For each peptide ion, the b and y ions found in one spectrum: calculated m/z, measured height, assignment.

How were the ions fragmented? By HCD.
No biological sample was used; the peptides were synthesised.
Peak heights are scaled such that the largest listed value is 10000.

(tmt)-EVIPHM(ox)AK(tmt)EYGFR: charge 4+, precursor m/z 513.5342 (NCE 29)
    <175.119, 645> "y1"
    <359.213, 968> "b1"
    <403.242, 3547> "b5^2"
    <458.281, 4839> "b2"
    <460.941, 645> "b8^3"
    <461.906, 323> "y9^3"
    <476.760, 1613> "b6^2"
    <494.257, 3547> "y10^3"
    <503.955, 645> "b9^3"
    <512.278, 323> "b7^2"
    <514.790, 5161> "y6^2"
    <542.272, 645> "y4"
    <550.309, 5806> "y7^2"
    <571.365, 10000> "b3"
    <577.316, 323> "b11^3"
    <623.826, 5161> "y8^2"
    <626.339, 323> "b12^3"
    <668.418, 645> "b4"
    <671.315, 323> "y5"
    <692.356, 1613> "y9^2"
    <740.882, 1290> "y10^2"

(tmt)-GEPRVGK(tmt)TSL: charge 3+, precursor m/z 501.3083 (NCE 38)
    <132.102, 100> "y1"
    <219.134, 200> "y2"
    <287.192, 500> "b1"
    <335.198, 400> "b4^2"
    <416.234, 6699> "b2"
    <543.845, 10000> "y8^2"
    <608.367, 100> "y9^2"
    <677.440, 100> "y4"
    <734.461, 600> "y5"
    <833.529, 500> "y6"

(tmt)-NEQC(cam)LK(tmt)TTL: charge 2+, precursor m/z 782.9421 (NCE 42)
    <344.213, 10000> "b1"
    <473.256, 10000> "b2"
    <601.314, 8198> "b3"
    <616.347, 4900> "b6^2"
    <666.871, 1600> "b7^2"
    <691.455, 4900> "y4"
    <717.395, 1400> "b8^2"
    <761.345, 10000> "b4"
    <804.539, 2100> "y5"
    <874.429, 5200> "b5"
    <964.570, 2000> "y6"
    <1092.628, 1200> "y7"
    <1221.671, 1100> "y8"

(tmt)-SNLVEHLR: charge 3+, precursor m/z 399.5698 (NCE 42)
    <175.119, 3000> "y1"
    <213.135, 500> "y3^2"
    <288.203, 1500> "y2"
    <317.202, 2700> "b1"
    <425.262, 1700> "y3"
    <431.245, 10000> "b2"
    <544.329, 2000> "b3"
    <554.305, 1899> "y4"
    <643.398, 200> "b4"
    <653.373, 400> "y5"

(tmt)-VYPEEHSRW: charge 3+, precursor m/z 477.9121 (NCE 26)
    <205.097, 200> "y1"
    <293.148, 3799> "y4^2"
    <329.239, 1899> "b1"
    <357.670, 2400> "y5^2"
    <361.198, 500> "y2"
    <448.230, 5000> "y3"
    <470.717, 1200> "y7^2"
    <492.302, 10000> "b2"
    <492.753, 1400> "b6^2"
    <536.269, 200> "b7^2"
    <552.249, 700> "y8^2"
    <585.289, 5098> "y4"
    <614.320, 600> "b8^2"
    <714.332, 4199> "y5"
    <718.397, 7100> "b4"
    <843.374, 1500> "y6"
    <847.440, 4099> "b5"
    <940.427, 800> "y7"

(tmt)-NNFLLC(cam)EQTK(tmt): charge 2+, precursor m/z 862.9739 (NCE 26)
    <344.213, 3899> "b1"
    <376.276, 5898> "y1"
    <458.256, 3999> "b2"
    <477.323, 3701> "y2"
    <605.324, 4600> "b3"
    <605.382, 2400> "y3"
    <718.409, 8501> "b4"
    <734.425, 3401> "y4"
    <831.493, 9199> "b5"
    <894.455, 10000> "y5"
    <991.523, 2300> "b6"
    <1007.539, 7998> "y6"
    <1120.623, 8198> "y7"
    <1248.624, 2300> "b8"
    <1267.692, 2500> "y8"
    <1349.672, 2200> "b9"
    <1381.735, 3799> "y9"

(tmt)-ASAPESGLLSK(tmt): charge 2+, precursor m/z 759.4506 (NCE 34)
    <301.207, 5801> "b1"
    <376.276, 3501> "y1"
    <388.239, 6699> "b2"
    <459.276, 10000> "b3"
    <463.308, 4700> "y2"
    <530.316, 600> "y8^2"
    <556.329, 200> "b4"
    <565.835, 100> "y9^2"
    <576.392, 2000> "y3"
    <685.372, 1500> "b5"
    <689.476, 600> "y4"
    <746.497, 1200> "y5"
    <772.404, 600> "b6"
    <829.425, 800> "b7"
    <833.529, 1700> "y6"
    <942.509, 1100> "b8"
    <962.572, 400> "y7"
    <1055.593, 900> "b9"
    <1059.625, 4600> "y8"
    <1130.662, 800> "y9"
    <1142.625, 500> "b10"
    <1217.694, 1200> "y10"

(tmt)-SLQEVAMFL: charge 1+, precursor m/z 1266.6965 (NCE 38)
    <279.170, 100> "y2"
    <317.202, 3601> "b1"
    <430.286, 2900> "b2"
    <558.345, 5000> "b3"
    <687.387, 10000> "b4"
    <786.456, 4299> "b5"
    <857.493, 3701> "b6"
    <988.534, 700> "b7"

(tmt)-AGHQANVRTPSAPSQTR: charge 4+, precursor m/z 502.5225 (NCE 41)
    <175.119, 2300> "y1"
    <248.147, 2200> "b3^2"
    <276.167, 700> "y2"
    <294.659, 2100> "y5^2"
    <301.207, 2100> "b1"
    <312.177, 3401> "b4^2"
    <347.695, 600> "b5^2"
    <355.203, 300> "b8^3"
    <358.229, 10000> "b2"
    <388.886, 400> "b9^3"
    <404.225, 1300> "y3"
    <404.717, 1300> "b6^2"
    <422.220, 300> "y8^2"
    <438.569, 300> "y12^3"
    <450.248, 200> "b11^3"
    <454.251, 800> "b7^2"
    <491.257, 5601> "y4"
    <495.288, 6499> "b3"
    <532.302, 1000> "b8^2"
    <535.288, 200> "b14^3"
    <550.794, 400> "y10^2"
    <582.825, 300> "b9^2"
    <588.310, 6401> "y5"
    <600.328, 600> "y11^2"
    <623.346, 300> "b4"
    <657.350, 2100> "y12^2"
    <659.347, 1000> "y6"
    <674.868, 1700> "b11^2"
    <692.868, 4199> "y13^2"
    <694.383, 300> "b5"
    <710.386, 800> "b12^2"
    <746.379, 800> "y7"
    <756.898, 1500> "y14^2"
    <808.426, 400> "b6"
    <825.427, 300> "y15^2"
    <843.432, 2600> "y8"
    <907.495, 200> "b7"
    <944.480, 700> "y9"

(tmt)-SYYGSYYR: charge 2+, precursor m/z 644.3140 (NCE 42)
    <175.119, 10000> "y1"
    <317.202, 4700> "b1"
    <338.182, 1300> "y2"
    <480.266, 4099> "b2"
    <501.246, 600> "y3"
    <588.278, 400> "y4"
    <643.329, 1700> "b3"
    <645.299, 1200> "y5"
    <700.350, 3201> "b4"
    <787.382, 4199> "b5"
    <808.362, 1000> "y6"
    <950.446, 800> "b6"
    <971.426, 800> "y7"

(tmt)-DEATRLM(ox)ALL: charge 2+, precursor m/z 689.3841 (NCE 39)
    <132.102, 1323> "y1"
    <245.186, 2793> "y2"
    <316.223, 294> "y3"
    <345.197, 10000> "b1"
    <401.716, 10000> "b5^2"
    <458.258, 1912> "b6^2"
    <474.240, 5439> "b2"
    <517.289, 883> "y9^2"
    <531.776, 1030> "b7^2"
    <545.277, 8237> "b3"
    <567.295, 883> "b8^2"
    <623.837, 1177> "b9^2"
    <646.325, 4412> "b4"
    <802.426, 588> "b5"
    <904.528, 441> "y8"
    <1033.571, 735> "y9"

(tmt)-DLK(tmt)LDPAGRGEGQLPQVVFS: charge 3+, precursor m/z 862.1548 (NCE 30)
    <253.118, 1200> "y2"
    <345.197, 200> "b1"
    <464.815, 100> "b4^2"
    <522.329, 10000> "b5^2"
    <676.366, 300> "y6"
    <805.967, 200> "b11^2"
    <898.507, 800> "b13^2"
    <955.049, 1700> "b14^2"
    <1043.650, 700> "b5"
    <1067.605, 1801> "b16^2"
    <1117.139, 1200> "b17^2"
    <1166.673, 700> "b18^2"
    <1541.807, 600> "y15"

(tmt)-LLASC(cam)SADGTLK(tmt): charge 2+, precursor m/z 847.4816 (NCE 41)
    <343.254, 10000> "b1"
    <376.276, 5298> "y1"
    <456.338, 6201> "b2"
    <489.360, 2100> "y2"
    <527.375, 3601> "b3"
    <590.407, 700> "y3"
    <614.407, 1400> "b4"
    <647.429, 4399> "y4"
    <762.456, 900> "y5"
    <774.438, 800> "b5"
    <861.470, 700> "b6"
    <920.525, 600> "y7"
    <932.507, 300> "b7"
    <1047.534, 1400> "b8"
    <1080.556, 300> "y8"
    <1104.556, 400> "b9"
    <1167.588, 500> "y9"
    <1205.603, 300> "b10"
    <1238.625, 300> "y10"
    <1318.687, 100> "b11"
    <1351.709, 300> "y11"